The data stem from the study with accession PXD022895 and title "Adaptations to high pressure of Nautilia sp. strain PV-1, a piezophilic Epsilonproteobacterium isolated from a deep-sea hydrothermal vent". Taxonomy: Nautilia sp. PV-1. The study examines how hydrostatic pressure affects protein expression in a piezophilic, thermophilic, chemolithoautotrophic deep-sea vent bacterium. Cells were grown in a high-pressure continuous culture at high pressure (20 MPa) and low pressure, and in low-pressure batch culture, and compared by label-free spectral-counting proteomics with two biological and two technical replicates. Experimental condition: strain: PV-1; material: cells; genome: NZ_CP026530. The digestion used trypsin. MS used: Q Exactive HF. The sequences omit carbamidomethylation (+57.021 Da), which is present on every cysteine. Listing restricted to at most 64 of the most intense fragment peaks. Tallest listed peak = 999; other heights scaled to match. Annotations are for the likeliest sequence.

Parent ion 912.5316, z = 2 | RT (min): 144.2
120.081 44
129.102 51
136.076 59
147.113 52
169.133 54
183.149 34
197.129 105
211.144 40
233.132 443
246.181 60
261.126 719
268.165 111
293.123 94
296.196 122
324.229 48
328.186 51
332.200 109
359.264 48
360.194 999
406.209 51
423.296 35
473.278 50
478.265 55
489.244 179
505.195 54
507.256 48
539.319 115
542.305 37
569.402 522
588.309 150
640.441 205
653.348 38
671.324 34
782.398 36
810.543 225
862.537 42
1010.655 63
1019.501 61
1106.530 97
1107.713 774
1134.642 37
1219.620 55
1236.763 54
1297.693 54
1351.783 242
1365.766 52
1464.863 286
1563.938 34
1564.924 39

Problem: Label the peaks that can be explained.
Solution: y1-H2O = 129.10; y1 = 147.11; PI-CO internal = 183.15; b2-CH4SO = 197.13; PI internal = 211.14; a2 = 233.13; y2 = 246.18; b2 = 261.13; b3-CH4SO = 296.20; PII internal = 324.23; VLD internal = 328.19; a3 = 332.20; y3 = 359.26; b3 = 360.19; PIIV internal = 423.30; b4 = 473.28; PSLGLA internal = 539.32; y5 = 569.40; b5 = 588.31; y6 = 640.44; b6-CH4SO = 653.35; y8 = 810.54; y10 = 1010.66; y11 = 1107.71; y12 = 1236.76; y13 = 1351.78; y14 = 1464.86; y15 = 1563.94

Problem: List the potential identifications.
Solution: M[+15.9949]LVLDEPSLGLAPIIVK
Confidence: 0.99